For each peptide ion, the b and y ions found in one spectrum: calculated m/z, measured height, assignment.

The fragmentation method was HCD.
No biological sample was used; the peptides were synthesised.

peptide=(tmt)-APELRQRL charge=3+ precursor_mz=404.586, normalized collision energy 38
132.102	8	y1
286.685	89	y4++
288.203	5	y2
301.207	100	b1
343.227	50	y5++
398.260	11	b2
398.748	8	b5++
416.262	19	y3
456.275	13	y7++
527.303	69	b3
572.363	3	y4

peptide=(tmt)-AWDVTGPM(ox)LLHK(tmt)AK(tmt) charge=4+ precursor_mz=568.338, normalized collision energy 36
301.207	6	b1
314.548	8	y4+++
352.243	2	y5+++
376.276	7	y1
389.937	3	y6+++
402.789	26	y3++
438.949	2	y7+++
447.313	19	y2
471.318	100	y4++
487.287	6	b2
490.307	12	y9+++
523.990	6	y10+++
527.860	48	y5++
584.403	34	y6++
602.314	78	b3
608.680	1	b12+++
657.920	6	y7++
701.382	33	b4
706.447	9	y8++
734.957	11	y9++
785.481	7	y10++
802.430	22	b5
804.571	4	y3
859.451	35	b6
941.630	4	y4
1054.714	1	y5
1103.539	4	b8
1216.623	1	b9

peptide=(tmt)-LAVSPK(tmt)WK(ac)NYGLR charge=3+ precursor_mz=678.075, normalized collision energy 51
175.119	70	y1
288.203	5	y2
343.254	97	b1
345.224	11	y3
414.291	100	b2
508.288	9	y4
513.360	36	b3
527.855	11	b6++
600.392	21	b4
620.895	1	b7++
622.331	7	y5
792.436	5	y6
978.516	4	y7

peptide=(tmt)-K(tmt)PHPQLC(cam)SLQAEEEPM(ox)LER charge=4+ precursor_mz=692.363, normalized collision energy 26
175.119	7	y1
304.162	7	y2
331.171	44	y5++
349.555	1	b5+++
387.250	2	b6+++
395.692	1	y6++
411.274	12	b3++
417.246	5	y3
440.593	7	b7+++
460.213	2	y7++
469.604	19	b8+++
507.299	13	b9+++
523.829	5	b5++
524.734	2	y8++
549.985	100	b10+++
560.253	4	y9++
564.281	2	y4
573.664	47	b11+++
580.371	7	b6++
587.428	3	b1
616.678	36	b12+++
624.282	4	y10++
659.692	25	b13+++
661.334	74	y5
702.707	18	b14+++
703.903	23	b8++
760.445	53	b9++
790.376	22	y6
821.540	2	b3
824.474	47	b10++
859.992	26	b11++
919.419	24	y7
924.514	14	b12++
989.035	7	b13++
1048.462	13	y8
1053.556	9	b14++
1119.499	15	y9
1247.557	4	y10

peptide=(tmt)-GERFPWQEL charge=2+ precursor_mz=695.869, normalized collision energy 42
132.102	86	y1
261.145	5	y2
287.192	32	b1
360.206	27	b4++
389.203	23	y3
408.732	55	b5++
416.234	86	b2
501.772	50	b6++
565.801	100	b7++
572.335	68	b3
630.322	32	b8++
672.335	45	y5
719.404	14	b4
816.457	18	b5
819.404	18	y6
975.505	41	y7
1002.536	27	b6
1104.547	14	y8
1130.594	5	b7

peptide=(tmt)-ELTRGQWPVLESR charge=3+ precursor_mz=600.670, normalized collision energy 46
175.119	90	y1
262.151	100	y2
359.213	43	b1
391.194	9	y3
393.737	5	b5++
457.766	19	b6++
472.297	39	b2
504.278	17	y4
550.806	18	b7++
573.345	29	b3
599.333	23	b8++
603.346	13	y5
648.867	8	b9++
700.399	50	y6
721.399	6	y12++
729.446	7	b4
786.467	18	b5
886.478	9	y7
1071.558	11	y9

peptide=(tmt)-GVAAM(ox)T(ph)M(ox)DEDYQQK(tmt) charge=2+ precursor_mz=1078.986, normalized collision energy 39
287.192	66	b1
376.276	69	y1
386.260	91	b2
457.297	100	b3
504.334	52	y2
528.334	100	b4
632.393	35	y3
675.370	11	b5
795.456	82	y4
910.483	28	y5
1039.526	33	y6
1154.553	19	y7